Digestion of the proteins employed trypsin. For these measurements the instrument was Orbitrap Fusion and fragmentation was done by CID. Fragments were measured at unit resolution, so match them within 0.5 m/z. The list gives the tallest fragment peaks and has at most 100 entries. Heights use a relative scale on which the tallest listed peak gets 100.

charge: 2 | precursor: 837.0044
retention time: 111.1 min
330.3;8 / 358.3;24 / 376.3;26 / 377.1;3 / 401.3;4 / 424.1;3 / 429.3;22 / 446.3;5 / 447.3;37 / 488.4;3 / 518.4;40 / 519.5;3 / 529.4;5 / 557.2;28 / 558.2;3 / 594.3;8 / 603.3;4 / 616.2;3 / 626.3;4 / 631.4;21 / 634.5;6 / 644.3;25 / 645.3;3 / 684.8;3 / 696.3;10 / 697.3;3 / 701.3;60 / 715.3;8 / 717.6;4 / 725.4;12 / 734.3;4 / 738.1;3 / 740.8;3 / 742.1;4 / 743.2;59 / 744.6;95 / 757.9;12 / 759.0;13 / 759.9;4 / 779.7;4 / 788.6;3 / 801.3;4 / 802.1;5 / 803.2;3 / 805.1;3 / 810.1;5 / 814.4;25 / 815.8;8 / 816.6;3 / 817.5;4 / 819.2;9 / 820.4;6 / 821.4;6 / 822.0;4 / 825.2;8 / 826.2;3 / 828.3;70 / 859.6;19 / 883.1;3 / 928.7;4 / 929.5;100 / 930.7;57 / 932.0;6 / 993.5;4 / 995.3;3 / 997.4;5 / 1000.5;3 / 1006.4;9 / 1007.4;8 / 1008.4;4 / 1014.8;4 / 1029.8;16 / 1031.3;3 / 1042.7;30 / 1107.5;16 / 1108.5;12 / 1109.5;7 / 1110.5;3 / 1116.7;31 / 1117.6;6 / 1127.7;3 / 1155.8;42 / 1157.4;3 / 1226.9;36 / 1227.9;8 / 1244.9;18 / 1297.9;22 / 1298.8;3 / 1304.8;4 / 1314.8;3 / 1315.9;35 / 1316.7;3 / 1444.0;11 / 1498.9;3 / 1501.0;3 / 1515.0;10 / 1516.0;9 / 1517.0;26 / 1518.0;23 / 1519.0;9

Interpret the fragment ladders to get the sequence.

The precursor at m/z 837.0044 with charge 2+ has a neutral mass of 1671.994 Da.

y series, read from the C-terminus, starting from water plus a proton (19.018):
y1 376.3: +357.3 = K(+229.16)
y2 447.3: +71.0 = A
y3 518.4: +71.1 = A
y4 631.4: +113.0 = L/I
y5 744.6: +113.2 = L/I
y6 859.6: +115.0 = D
y7 930.7: +71.1 = A
y8 1029.8: +99.1 = V
y9 1116.7: +86.9 = S
y10 1244.9: +128.2 = Q
y11 1315.9: +71.0 = A
Last y -> MH+ (whole peptide): 357.1 = Q with the terminal +229.16

b fragments, read from the N-terminus, starting with one proton (1.007):
b1 358.3: +357.3 = Q with the terminal +229.16
b2 429.3: +71.0 = A
b3 557.2: +127.9 = Q
b4 644.3: +87.1 = S
b5 743.2: +98.9 = V
b6 814.4: +71.2 = A
b7 929.5: +115.1 = D
b8 1042.7: +113.2 = L/I
b9 1155.8: +113.1 = L/I
b10 1226.9: +71.1 = A
b11 1297.9: +71.0 = A
(MH+ - H2O) less the final b ion: 357.1 = K(+229.16)

The matching sequence is [TMT6plex]-QAQSVADLLAAK[TMT6plex], which has a calculated mass of 1671.993 Da. The steps do not tell L from I, so the letters chosen there are not shown by the ladders.

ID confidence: very high
Fragment matches: 929.5 is b7 | 744.6 is y5 | 828.3 is precursor-H2O^2 | 743.2 is b5 | 930.7 is y7 | 1155.8 is b9 | 518.4 is y3 | 447.3 is y2 | 1226.9 is b10 | 1315.9 is y11 | 1116.7 is y9 | 1042.7 is b8 | 557.2 is b3 | 376.3 is y1 | 814.4 is b6 | 644.3 is b4 | 358.3 is b1 | 429.3 is b2 | 1297.9 is b11 | 631.4 is y4 | 859.6 is y6 | 1244.9 is y10 | 1029.8 is y8 | 725.4 is b5-H2O | 1227.9 is b10+i | 330.3 is a1 | 1117.6 is y9+i | 529.4 is a3 | 626.3 is b4-H2O | 401.3 is a2 | 1127.7 is a9 | 558.2 is b3+i | 519.5 is y3+i | 645.3 is b4+i